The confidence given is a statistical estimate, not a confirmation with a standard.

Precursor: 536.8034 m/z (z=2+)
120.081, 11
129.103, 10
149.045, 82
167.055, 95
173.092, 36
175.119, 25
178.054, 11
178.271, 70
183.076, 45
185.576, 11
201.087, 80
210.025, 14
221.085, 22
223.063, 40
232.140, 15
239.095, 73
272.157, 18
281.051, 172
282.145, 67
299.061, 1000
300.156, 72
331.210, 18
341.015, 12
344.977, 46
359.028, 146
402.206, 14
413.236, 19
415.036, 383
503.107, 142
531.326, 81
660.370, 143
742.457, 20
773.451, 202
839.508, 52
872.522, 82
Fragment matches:
- y1 +R, 175.119
- y2 +G, 232.140
- y3 +V, 331.210
- y5 +SL, 531.326
- y6 +E, 660.370
- y7 +L, 773.451
- y8 +V, 872.522
- b2 +[+26.0157]-SS, 201.087
- b3 +V, 300.156
- b4 +L, 413.236
- b2-H2O, 183.076
- b3-H2O, 282.145
- a2, 173.092
- a3, 272.157
Proposed sequence: [+26.0157]-SSVLESLVGR
ID confidence: good, 85%
Alternatives: other (speculative, 15%)
Error: -0.2 ppm; Cleavages seen: 7 of 9; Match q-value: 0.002; Neutral mass: 1071.592 Da

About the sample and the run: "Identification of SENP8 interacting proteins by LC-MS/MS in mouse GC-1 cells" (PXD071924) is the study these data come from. The sample originates from Mus musculus. Conditions of this sample: strain: GC-1 spermatogonial cell line; material: cell lysate; genotype: Flag-SENP8 overexpression; extract: anti-Flag immunoprecipitation, in-gel digest. Proteins were proteolysed with trypsin. Instrument used: Orbitrap Fusion Lumos. Note that fragments of known charge are reported as if singly charged.